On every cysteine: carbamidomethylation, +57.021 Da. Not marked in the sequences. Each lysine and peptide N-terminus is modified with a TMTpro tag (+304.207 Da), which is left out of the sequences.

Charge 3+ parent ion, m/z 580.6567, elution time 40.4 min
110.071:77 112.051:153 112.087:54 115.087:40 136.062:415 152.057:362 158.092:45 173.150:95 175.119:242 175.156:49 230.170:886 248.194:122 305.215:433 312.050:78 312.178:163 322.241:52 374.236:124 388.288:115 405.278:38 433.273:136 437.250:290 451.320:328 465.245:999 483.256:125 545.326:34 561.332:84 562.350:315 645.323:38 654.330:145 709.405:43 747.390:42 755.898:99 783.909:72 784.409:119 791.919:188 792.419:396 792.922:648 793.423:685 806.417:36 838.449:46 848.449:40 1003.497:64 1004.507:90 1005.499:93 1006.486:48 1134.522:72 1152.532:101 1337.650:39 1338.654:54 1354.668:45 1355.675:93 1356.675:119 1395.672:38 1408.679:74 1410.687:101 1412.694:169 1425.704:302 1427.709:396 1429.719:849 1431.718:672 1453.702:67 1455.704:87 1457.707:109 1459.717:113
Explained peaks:
y1	451.320
y3	709.405
y4	838.449
b1	433.273
b2	561.332
b8 2+	645.323
y2-H2O	562.350
a1	405.278
immonium R-NH3	112.087
cleaved tag	305.215
Likeliest peptide: QQQGREEEK (highly likely)
Mods: only the fixed ones | Monoisotopic mass: 1738.9459 Da | Intensity explained: 12% | Bond coverage: 5 of 8 | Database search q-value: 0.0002 | Source protein: Protein KHNYN (KHNYN, O15037) | Location: 616-624 | Protein's organism: Homo sapiens | Order not fixed by the main ion series: Q3-R5

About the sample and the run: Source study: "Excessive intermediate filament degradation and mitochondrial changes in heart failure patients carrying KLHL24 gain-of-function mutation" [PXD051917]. Organism(s): Homo sapiens. Peptides were generated by digestion with trypsin. MS instrument: Orbitrap Exploris 480 | fragmentation: HCD.